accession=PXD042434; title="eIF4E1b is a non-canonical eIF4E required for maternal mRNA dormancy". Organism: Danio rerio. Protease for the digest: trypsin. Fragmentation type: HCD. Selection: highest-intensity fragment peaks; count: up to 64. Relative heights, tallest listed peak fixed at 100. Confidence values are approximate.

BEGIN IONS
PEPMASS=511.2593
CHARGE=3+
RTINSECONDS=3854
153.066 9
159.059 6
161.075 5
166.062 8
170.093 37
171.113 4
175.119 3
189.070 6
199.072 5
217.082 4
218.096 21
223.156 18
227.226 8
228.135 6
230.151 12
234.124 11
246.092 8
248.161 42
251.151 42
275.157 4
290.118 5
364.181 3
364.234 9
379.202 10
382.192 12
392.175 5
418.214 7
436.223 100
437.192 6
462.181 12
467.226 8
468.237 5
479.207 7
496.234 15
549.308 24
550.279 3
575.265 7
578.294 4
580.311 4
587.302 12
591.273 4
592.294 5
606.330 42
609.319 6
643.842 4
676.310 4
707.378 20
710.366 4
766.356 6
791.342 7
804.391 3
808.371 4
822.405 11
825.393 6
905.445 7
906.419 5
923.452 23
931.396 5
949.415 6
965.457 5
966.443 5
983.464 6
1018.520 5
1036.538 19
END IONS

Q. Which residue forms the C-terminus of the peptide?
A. That is lysine (K).

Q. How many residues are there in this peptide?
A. Number of residues: 14.

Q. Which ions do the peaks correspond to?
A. y2+ = 248.161; y3+ = 379.202; y4+ = 436.223; y5+ = 549.308; y5++ = 275.157; y6+ = 606.330; y7+ = 707.378; y8+ = 822.405; y9+ = 923.452; y10+ = 1036.538; y11++ = 587.302; y12++ = 643.842; b2+ = 246.092; b4+ = 496.234; b5+ = 609.319; b6+ = 710.366; b7+ = 825.393; b9+ = 983.464; y2-H2O+ = 230.151; y4-H2O+ = 418.214; y8-H2O+ = 804.391; y9-H2O+ = 905.445; y9-NH3+ = 906.419; y10-H2O+ = 1018.520; y11-H2O++ = 578.294; b4-NH3+ = 479.207; b5-NH3+ = 592.294; b7-NH3+ = 808.371; b9-H2O+ = 965.457; b9-NH3+ = 966.443; a2+ = 218.096; a4+ = 468.237; int. GM-CO = 161.075; int. GI = 171.113; int. GM = 189.070; int. TD-H2O = 199.072; int. TD = 217.082; int. LH-CO = 223.156; int. GIG = 228.135; int. LH = 251.151; int. GMT = 290.118; int. LHI = 364.234; int. MLH = 382.192; int. HITD = 467.226

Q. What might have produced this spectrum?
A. NMLHITDTGIGMTK
Match confidence: 99%

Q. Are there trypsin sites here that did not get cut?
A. Zero missed sites.

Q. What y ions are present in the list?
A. y2, y3, y4, y5, y6, y7, y8, y9, y10, y11 and y12.